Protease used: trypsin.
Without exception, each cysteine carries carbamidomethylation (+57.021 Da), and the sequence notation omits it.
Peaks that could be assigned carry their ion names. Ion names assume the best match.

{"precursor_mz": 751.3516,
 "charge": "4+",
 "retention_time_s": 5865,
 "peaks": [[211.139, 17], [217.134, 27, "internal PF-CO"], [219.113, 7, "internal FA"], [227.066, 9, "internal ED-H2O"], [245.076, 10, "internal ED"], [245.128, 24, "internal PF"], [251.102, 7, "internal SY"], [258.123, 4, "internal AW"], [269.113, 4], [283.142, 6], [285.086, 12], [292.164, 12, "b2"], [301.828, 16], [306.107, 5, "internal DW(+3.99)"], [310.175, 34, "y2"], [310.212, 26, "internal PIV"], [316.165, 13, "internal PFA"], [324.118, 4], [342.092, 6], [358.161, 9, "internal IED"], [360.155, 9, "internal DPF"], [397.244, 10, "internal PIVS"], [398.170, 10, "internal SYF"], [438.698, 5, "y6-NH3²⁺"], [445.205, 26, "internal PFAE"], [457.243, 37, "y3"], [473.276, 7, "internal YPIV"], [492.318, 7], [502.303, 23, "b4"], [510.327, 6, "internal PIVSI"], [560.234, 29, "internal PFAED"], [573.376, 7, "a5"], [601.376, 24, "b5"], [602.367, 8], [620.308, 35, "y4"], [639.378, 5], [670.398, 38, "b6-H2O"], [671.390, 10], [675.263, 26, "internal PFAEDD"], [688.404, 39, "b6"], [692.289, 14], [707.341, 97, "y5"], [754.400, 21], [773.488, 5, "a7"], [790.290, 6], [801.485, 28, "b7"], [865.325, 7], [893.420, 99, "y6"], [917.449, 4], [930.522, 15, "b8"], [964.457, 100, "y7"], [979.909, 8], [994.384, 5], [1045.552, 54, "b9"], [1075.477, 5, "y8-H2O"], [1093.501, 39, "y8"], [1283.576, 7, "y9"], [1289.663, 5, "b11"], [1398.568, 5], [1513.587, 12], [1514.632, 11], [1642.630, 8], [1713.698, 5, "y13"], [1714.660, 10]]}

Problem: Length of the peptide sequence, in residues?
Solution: Residues: 24.

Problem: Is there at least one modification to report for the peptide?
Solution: Yes, oxidation to kynurenine on W16.

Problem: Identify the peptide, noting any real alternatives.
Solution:
* KYPIVSIEDPFAEDDW(+3.99)EAWSYFYK, 90%